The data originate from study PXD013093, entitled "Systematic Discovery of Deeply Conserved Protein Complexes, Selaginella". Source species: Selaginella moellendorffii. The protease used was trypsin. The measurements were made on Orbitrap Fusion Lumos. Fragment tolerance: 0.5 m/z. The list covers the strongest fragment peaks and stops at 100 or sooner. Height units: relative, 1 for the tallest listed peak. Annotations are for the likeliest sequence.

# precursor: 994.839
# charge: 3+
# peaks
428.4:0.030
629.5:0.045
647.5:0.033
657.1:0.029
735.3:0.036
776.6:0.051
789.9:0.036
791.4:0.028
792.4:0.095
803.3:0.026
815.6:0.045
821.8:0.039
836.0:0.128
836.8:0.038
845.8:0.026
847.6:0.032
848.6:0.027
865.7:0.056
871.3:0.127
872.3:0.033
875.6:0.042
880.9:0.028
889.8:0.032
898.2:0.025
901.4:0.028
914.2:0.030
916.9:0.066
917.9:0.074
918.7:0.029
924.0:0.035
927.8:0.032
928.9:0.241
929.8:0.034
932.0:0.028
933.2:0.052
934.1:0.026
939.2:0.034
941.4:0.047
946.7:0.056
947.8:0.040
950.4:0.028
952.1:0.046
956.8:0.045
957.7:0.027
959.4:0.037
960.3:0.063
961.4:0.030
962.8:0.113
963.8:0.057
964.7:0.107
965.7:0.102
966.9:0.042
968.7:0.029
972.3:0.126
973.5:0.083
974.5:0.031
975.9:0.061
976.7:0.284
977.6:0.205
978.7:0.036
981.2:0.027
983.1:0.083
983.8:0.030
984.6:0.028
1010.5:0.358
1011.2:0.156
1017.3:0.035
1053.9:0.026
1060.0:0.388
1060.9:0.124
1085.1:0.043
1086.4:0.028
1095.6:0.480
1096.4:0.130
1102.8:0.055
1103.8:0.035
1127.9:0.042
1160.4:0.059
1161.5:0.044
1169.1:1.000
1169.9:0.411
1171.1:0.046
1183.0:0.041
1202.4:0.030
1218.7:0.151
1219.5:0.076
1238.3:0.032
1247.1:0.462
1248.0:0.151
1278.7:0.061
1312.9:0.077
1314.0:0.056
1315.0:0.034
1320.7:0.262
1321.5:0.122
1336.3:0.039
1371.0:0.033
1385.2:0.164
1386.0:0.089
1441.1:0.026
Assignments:
y14^2	792.4
y16^2	871.3
y17^2	928.9
y18^2	1010.5
y19^2	1060.0
y23^2	1247.1
b9	964.7
Peptide matches:
1) LTEFGVFAVYDASNRPIWTSTAQPSPK (prob. 0.99)
Mods: none | Explained intensity: 20% | Backbone bonds with an ion: 6 of 26 | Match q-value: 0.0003 | Protein match: Bulb-type lectin domain-containing protein (SELMODRAFT_438249, D8QVB2) | Residues: 62-88 | Organism: Selaginella moellendorffii